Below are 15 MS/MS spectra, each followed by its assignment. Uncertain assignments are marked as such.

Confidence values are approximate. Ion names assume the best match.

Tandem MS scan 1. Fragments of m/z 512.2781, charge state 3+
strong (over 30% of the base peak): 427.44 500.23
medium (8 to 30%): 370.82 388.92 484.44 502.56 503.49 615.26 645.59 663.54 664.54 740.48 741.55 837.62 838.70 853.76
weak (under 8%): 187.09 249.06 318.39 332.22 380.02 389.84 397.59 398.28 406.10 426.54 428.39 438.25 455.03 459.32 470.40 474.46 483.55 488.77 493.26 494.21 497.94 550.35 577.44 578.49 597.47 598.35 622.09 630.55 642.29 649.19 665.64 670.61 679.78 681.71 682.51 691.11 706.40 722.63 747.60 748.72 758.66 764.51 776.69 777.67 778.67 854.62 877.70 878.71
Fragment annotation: none
Sequence: no reliable match

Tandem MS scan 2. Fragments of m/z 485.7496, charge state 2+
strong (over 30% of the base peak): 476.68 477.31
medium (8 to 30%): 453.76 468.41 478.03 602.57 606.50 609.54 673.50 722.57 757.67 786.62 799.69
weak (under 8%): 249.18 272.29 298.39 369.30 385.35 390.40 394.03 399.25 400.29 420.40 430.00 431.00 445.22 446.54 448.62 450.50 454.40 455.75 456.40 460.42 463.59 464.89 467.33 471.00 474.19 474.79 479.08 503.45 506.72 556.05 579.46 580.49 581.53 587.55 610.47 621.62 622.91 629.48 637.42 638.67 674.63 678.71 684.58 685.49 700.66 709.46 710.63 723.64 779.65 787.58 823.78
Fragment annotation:
249.18  b2
476.68  parent-H2O^2
609.54  y5
722.57  y6
723.64  y6 isotope
Sequence: M(ox)TLFDVTK
Reliability: about even, 40%

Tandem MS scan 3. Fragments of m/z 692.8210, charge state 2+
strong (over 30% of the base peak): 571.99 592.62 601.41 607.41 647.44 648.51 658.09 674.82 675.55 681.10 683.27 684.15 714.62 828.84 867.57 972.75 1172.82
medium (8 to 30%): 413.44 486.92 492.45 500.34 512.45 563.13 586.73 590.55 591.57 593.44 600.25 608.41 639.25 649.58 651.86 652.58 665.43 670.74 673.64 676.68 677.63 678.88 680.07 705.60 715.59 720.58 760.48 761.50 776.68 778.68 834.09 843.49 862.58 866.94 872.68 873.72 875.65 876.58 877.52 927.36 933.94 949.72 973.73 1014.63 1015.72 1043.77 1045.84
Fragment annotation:
492.45  y4
500.34  b4-H2O
571.99  y9^2
607.41  y5
608.41  y5 isotope
647.44  b5-H2O
665.43  b5
684.15  parent-H2O^2
720.58  y6
760.48  b6-H2O
778.68  b6
867.57  y7
876.58  b7-NH3
877.52  b7-NH3 isotope
1014.63  y8
1015.72  y8 isotope
Sequence: EIQM(ox)FIDDTEK
Reliability: more likely than not, 75%

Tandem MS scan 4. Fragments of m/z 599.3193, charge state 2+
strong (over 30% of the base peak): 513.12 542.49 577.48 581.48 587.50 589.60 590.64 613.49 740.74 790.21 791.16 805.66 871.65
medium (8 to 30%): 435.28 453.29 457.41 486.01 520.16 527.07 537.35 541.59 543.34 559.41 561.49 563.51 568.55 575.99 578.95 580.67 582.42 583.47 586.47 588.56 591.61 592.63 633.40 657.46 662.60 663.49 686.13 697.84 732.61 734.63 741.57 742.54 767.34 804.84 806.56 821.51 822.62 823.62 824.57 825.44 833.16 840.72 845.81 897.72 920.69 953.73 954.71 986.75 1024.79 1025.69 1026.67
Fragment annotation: none
Sequence: unassigned

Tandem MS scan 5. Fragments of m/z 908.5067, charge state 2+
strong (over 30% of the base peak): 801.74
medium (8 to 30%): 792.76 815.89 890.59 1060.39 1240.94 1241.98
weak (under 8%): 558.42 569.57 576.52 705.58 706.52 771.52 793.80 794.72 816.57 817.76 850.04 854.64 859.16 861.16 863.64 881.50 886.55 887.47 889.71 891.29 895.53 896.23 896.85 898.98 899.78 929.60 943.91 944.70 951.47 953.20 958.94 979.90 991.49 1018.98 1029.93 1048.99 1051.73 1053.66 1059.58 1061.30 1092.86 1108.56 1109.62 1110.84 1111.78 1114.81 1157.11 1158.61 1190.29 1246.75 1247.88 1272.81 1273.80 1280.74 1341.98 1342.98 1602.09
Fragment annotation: none
Sequence: no reliable match

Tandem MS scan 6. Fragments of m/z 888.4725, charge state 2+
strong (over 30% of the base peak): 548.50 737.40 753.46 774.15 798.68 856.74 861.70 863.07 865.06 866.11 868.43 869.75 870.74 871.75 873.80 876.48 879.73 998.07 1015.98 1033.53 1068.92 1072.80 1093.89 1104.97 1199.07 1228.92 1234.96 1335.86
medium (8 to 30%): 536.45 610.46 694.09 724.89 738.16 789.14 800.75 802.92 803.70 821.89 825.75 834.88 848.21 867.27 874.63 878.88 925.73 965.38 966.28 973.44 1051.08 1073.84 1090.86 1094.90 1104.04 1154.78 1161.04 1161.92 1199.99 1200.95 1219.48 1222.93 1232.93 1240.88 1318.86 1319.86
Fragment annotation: none
Sequence: not identified

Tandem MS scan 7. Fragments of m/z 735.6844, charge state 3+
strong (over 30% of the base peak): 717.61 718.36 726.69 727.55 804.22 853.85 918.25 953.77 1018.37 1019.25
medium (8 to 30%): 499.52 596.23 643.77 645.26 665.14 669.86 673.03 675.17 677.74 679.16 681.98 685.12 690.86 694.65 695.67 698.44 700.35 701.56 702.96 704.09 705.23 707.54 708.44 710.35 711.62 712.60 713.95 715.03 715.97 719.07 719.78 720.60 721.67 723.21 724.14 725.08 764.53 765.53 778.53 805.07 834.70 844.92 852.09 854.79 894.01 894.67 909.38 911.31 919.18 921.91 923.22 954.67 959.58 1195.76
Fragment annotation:
702.96  y11^2
717.61  b13^2
804.22  y13^2
853.85  y14^2
918.25  y15^2
953.77  y16^2
1018.37  y17^2
Sequence: AVEAEVDSM(ox)IM(ox)PQRPADWK
Reliability: about even, 40%

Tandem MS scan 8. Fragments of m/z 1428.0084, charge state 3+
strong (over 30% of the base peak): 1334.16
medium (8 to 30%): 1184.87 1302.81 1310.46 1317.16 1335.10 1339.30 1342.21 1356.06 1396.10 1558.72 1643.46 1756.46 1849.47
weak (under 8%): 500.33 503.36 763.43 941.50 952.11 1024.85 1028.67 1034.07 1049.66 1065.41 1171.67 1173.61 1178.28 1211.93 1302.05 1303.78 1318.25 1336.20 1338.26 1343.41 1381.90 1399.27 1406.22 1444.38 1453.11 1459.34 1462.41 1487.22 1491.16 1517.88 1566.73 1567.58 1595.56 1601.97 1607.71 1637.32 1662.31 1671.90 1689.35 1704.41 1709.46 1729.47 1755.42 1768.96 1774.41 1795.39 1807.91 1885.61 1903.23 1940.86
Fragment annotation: none
Sequence: not identified

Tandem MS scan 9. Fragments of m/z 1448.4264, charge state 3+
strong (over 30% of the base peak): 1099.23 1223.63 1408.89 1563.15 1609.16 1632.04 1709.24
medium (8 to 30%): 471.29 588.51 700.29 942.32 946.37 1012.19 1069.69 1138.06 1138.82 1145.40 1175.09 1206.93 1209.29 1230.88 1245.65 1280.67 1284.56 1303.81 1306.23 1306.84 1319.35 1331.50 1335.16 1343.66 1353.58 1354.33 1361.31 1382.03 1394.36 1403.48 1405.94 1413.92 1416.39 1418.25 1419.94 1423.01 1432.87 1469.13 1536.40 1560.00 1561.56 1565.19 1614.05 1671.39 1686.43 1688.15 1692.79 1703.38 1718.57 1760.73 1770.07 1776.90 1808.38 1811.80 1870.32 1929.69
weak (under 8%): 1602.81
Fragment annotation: none
Sequence: not identified

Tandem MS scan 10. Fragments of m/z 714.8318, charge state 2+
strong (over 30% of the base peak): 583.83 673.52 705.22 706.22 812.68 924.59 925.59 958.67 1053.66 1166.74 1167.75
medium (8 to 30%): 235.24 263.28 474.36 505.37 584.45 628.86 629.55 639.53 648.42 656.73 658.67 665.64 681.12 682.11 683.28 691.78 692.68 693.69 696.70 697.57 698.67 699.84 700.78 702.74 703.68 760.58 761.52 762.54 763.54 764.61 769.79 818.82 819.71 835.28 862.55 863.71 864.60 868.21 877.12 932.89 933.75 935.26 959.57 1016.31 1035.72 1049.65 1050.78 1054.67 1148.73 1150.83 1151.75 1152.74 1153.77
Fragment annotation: none
Sequence: no confident match

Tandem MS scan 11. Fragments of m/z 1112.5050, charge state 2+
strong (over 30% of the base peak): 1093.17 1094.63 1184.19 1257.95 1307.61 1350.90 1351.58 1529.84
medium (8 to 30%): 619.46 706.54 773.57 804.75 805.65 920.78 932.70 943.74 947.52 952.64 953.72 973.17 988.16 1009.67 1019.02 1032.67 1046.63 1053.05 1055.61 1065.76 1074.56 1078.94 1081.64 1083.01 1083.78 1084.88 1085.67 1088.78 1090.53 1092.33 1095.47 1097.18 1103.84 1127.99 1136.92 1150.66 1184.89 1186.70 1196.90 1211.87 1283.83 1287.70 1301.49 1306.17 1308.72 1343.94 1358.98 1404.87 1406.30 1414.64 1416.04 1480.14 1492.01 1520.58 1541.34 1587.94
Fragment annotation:
1055.61  y19^2
1103.84  parent-H2O^2
1307.61  y11
1308.72  y11 isotope
Sequence: GGGPTFTDSPFDIFDSFFGGR
Reliability: about even, 50%

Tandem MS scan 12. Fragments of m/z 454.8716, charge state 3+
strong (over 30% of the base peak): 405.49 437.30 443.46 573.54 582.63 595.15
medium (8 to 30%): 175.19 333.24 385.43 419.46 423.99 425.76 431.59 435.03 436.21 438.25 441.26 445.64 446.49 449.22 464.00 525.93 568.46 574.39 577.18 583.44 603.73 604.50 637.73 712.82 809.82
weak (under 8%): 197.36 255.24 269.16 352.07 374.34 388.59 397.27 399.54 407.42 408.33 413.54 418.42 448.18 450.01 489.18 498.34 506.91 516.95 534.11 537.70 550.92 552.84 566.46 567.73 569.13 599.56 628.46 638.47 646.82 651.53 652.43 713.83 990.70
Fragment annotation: none
Sequence: no peptide assigned

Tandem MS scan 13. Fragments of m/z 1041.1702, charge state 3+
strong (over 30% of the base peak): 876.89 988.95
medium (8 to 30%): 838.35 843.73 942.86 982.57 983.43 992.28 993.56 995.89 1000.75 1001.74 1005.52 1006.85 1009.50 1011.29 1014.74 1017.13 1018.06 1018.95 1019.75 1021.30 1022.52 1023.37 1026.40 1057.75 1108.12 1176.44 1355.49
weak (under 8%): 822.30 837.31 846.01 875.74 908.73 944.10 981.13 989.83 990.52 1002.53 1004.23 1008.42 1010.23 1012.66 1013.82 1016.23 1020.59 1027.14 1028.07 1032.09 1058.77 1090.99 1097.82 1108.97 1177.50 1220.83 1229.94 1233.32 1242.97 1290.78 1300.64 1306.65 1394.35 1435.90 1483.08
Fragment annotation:
843.73  y7
908.73  b9
942.86  y8
988.95  y26^3
993.56  y17^2
1019.75  b10-H2O
1020.59  b10-H2O isotope
1057.75  y9
1058.77  y9 isotope
1176.44  y20^2
Sequence: ASPASEDIHEVVEDEQTKVDVPQQVSER
Reliability: more likely than not, 80%
Also possible: ASPASEDIHELVEDEQSKVDVPQQVSER [less likely, 5%]
Different peptides fit this precursor.

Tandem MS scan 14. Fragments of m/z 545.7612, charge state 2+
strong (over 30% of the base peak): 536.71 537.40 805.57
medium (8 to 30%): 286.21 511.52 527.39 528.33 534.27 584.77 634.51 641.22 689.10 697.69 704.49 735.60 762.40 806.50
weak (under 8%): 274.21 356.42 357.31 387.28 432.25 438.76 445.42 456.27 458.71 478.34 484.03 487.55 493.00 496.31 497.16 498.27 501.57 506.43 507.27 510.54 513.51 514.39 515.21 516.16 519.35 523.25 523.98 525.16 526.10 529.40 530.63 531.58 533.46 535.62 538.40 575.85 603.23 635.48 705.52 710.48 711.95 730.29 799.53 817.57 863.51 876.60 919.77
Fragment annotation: none
Sequence: no confident match

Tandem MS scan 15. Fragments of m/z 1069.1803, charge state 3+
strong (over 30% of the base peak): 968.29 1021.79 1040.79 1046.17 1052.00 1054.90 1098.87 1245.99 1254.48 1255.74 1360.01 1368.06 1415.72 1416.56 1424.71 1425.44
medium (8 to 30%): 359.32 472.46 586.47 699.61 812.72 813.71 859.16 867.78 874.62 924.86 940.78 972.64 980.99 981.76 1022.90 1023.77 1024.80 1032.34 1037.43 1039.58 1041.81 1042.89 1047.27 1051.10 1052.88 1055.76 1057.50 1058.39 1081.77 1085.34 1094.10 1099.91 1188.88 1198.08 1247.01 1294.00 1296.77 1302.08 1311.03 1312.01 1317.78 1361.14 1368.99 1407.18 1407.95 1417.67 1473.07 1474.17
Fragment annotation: none
Sequence: not identified

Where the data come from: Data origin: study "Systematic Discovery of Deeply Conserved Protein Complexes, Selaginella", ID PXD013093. Sample from Selaginella moellendorffii. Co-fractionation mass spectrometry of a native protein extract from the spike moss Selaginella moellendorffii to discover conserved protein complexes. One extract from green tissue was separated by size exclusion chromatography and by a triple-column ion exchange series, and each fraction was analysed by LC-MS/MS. Enzymatic digestion was performed using trypsin. Recorded on Orbitrap Fusion Lumos. Low-resolution MS/MS; allow 0.5 m/z on fragment masses.